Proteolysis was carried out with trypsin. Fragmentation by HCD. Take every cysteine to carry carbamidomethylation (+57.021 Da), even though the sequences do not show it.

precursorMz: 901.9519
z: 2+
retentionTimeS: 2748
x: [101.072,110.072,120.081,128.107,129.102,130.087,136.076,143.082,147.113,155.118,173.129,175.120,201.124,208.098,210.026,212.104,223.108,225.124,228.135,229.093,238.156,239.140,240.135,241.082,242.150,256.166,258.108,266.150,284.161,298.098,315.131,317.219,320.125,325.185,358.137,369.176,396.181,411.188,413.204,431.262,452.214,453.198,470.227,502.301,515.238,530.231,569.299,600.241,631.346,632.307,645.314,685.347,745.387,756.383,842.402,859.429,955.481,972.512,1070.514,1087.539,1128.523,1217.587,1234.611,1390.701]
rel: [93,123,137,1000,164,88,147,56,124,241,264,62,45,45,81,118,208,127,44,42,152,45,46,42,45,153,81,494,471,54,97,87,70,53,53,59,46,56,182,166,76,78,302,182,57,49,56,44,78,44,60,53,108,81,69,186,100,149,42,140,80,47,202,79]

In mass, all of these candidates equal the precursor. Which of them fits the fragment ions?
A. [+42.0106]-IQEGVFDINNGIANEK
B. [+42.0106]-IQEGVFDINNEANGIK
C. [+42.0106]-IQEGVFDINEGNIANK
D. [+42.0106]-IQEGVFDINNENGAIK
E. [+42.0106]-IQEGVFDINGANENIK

Which one? B, [+42.0106]-IQEGVFDINNEANGIK. In terms of matched b and y ions, the counts are 12 for A, 15 for B, 11 for C, 13 for D and 11 for E.

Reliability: almost certain
Annotated peaks: 147.113 y1, 317.219 y3, 431.262 y4, 502.301 y5, 631.346 y6, 745.387 y7, 859.429 y8, 972.512 y9, 1087.539 y10, 1234.611 y11, 1390.701 y13, 284.161 b2, 413.204 b3, 470.227 b4, 569.299 b5, 129.102 y1-H2O, 130.087 y1-NH3, 842.402 y8-NH3, 955.481 y9-NH3, 1070.514 y10-NH3, 1217.587 y11-NH3, 266.150 b2-H2O, 396.181 b3-NH3, 452.214 b4-H2O, 453.198 b4-NH3, 128.107 a1, 256.166 a2, 228.135 int(IN), 229.093 int(NN), 258.108 int(QE), 315.131 int(QEG), 358.137 int(NNE), 101.072 immonium Q, 120.081 immonium F